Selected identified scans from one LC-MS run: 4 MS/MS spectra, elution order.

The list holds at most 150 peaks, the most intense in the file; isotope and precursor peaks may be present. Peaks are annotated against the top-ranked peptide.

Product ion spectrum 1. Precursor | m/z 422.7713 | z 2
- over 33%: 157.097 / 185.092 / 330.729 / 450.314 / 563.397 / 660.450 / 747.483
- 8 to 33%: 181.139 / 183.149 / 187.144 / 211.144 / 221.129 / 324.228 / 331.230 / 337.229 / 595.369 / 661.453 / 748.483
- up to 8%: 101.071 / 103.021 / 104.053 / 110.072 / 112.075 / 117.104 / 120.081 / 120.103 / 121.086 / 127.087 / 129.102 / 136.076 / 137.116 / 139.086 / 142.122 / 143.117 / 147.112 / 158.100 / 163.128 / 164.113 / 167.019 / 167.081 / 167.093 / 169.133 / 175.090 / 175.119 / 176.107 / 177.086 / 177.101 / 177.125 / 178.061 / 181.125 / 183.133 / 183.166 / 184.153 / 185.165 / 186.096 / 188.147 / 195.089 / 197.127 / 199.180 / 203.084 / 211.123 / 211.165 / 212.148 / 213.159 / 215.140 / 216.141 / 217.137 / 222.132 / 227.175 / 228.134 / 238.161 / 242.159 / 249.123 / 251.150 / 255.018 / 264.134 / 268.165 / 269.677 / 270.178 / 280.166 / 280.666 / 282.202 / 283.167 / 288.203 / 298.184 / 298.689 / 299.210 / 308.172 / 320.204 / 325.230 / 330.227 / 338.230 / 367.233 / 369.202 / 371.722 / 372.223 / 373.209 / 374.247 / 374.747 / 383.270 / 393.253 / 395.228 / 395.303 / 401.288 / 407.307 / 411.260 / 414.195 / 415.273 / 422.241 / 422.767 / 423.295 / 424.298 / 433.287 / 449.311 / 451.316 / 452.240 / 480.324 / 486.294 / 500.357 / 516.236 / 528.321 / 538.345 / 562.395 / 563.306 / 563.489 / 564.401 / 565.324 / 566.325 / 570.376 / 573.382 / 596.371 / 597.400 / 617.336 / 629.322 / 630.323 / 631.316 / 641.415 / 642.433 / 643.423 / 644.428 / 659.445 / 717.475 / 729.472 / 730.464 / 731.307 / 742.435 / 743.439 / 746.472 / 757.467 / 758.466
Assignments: y1+ +R[Label:13C(6)] = 181.139; y3+ +LL = 407.307; y5+ +VG = 563.397; y5++ = 282.202; y6+ +P = 660.450; y6++ = 330.729; y7+ +S = 747.483; y7++ = 374.247; b2+ +PS = 185.092; y1-H2O+ = 163.128; y1-NH3+ = 164.113; y6-NH3+ = 643.423; y7-H2O+ = 729.472; b2-H2O+ = 167.081; b3-H2O+ = 264.134; a2+ = 157.097; PV-CO internal = 169.133; PV internal = 197.127; LL-CO internal = 199.180; LL internal = 227.175; PVGL internal = 367.233; a2+ isotope = 158.100; b2+ isotope = 186.096; y6++ isotope = 331.230; y7++ isotope = 374.747; y5+ isotope = 564.401; y6-NH3+ isotope = 644.428; y6+ isotope = 661.453; y7+ isotope = 748.483
ID: PSPVGLLR[Label:13C(6)]
Match probability: 98%
Other contenders: none
PTMs: a heavy SILAC label on R8; Chemical formula: C32[13C]6H67N11O10; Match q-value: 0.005; Precursor neutral mass: 843.528 Da

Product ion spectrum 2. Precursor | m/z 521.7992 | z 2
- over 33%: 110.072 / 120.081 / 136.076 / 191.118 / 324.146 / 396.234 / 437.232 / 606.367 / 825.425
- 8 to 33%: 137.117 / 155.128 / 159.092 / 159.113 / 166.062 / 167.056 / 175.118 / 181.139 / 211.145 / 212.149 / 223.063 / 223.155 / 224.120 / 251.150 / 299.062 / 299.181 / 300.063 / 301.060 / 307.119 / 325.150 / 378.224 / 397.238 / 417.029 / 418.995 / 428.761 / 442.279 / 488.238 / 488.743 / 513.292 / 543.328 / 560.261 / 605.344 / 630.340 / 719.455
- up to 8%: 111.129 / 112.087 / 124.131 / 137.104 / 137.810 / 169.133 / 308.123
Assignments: y1+ +K[Label:13C(6)15N(2)] = 155.128; y2+ +G = 212.149; y3+ +S = 299.181; y4+ +P = 396.234; y6+ +PI = 606.367; y7+ +I = 719.455; y8++ +H = 428.761; b2+ +WH = 324.146; b3+ +I = 437.232; y1-H2O+ = 137.117; y4-H2O+ = 378.224; prec-NH3++ = 513.292; IP internal = 211.145; HI-CO internal = 223.155; HI internal = 251.150; Imm-H = 110.072; Imm-W = 159.092; b2+ isotope = 325.150; y4+ isotope = 397.238
ID: WHIPIPSGK[Label:13C(6)15N(2)]
Match probability: 99%
Other contenders: none
PTMs: a heavy SILAC label on K9; Chemical formula: C44[13C]6H75N11[15N]2O11; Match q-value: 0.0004; Precursor neutral mass: 1041.584 Da

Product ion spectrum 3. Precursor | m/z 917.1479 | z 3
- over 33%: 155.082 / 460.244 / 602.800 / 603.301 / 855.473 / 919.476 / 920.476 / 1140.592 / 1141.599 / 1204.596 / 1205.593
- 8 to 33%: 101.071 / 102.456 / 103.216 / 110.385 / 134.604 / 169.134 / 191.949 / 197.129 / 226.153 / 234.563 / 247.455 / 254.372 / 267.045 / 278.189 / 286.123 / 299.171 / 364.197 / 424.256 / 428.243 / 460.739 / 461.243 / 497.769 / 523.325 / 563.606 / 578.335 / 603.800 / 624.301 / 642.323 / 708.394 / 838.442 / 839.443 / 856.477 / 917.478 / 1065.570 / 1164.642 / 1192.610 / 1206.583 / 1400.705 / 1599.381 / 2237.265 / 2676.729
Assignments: y2+ +PR[Label:13C(6)] = 278.189; y5+ +TQA = 578.335; y8+ +PPM[Oxidation] = 919.476; y8++ = 460.244; y11+ +PGM = 1204.596; y11++ = 602.800; y13+ +PV = 1400.705; y23++ = 1140.592; b3+ +AVQ = 299.171; b8+ = 642.323; b10+ +PV = 838.442; b13+ +VGA = 1065.570; b14+ +V = 1164.642; y8-CH4SO+ = 855.473; y8-CH4SO++ = 428.243; b8-H2O+ = 624.301; GP internal = 155.082; PV-CO internal = 169.134; PV internal = 197.129; PGM internal = 286.123; PVVGA internal = 424.256; PVVGAV internal = 523.325; Imm-Q = 101.071; y11++ isotope = 603.301; y11++ 2nd isotope = 603.800; b10+ isotope = 839.443; y8-CH4SO+ isotope = 856.477; y8+ isotope = 920.476; y11+ isotope = 1205.593
ID: AVQGGGATPVVGAVQGPVPGMPPM[Oxidation]TQAPR[Label:13C(6)]
Match probability: 90%
Other contenders: none
PTMs: oxidation on M24 and a heavy SILAC label on R29; Chemical formula: C112[13C]6H195N35O36S2; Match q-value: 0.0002; Precursor neutral mass: 2748.422 Da

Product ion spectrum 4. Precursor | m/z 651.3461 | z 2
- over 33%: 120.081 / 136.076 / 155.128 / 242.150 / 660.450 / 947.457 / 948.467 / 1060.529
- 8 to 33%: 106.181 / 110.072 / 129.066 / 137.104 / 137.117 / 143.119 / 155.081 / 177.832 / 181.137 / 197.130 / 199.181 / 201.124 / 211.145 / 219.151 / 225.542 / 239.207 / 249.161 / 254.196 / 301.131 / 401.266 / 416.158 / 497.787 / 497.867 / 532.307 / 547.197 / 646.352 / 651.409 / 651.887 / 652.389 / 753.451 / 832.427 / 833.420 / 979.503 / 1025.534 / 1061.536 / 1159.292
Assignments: y1+ +K[Label:13C(6)15N(2)] = 155.128; y2+ +V = 254.196; y3+ +F = 401.266; y4+ +M = 532.307; y5+ +N = 646.352; y6+ +W = 832.427; y7+ +D = 947.457; b2+ +AG = 129.066; b3+ +L = 242.150; y1-H2O+ = 137.117; WN internal = 301.131; DWN internal = 416.158; DWNM internal = 547.197; Imm-F = 120.081; y7+ isotope = 948.467
ID: AGLIDWNMFVK[Label:13C(6)15N(2)]
Match probability: 99%
Other contenders: none
PTMs: a heavy SILAC label on K11; Chemical formula: C55[13C]6H92N12[15N]2O15S; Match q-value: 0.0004; Precursor neutral mass: 1300.678 Da

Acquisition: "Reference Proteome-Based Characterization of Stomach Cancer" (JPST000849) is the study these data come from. Taxonomy: Homo sapiens. Conditions of this sample: strain: SNU-1; material: cells; health: stomach cancer; fraction: fraction 7. Protease: trypsin. For these measurements the instrument was Q Exactive and fragmentation was done by HCD.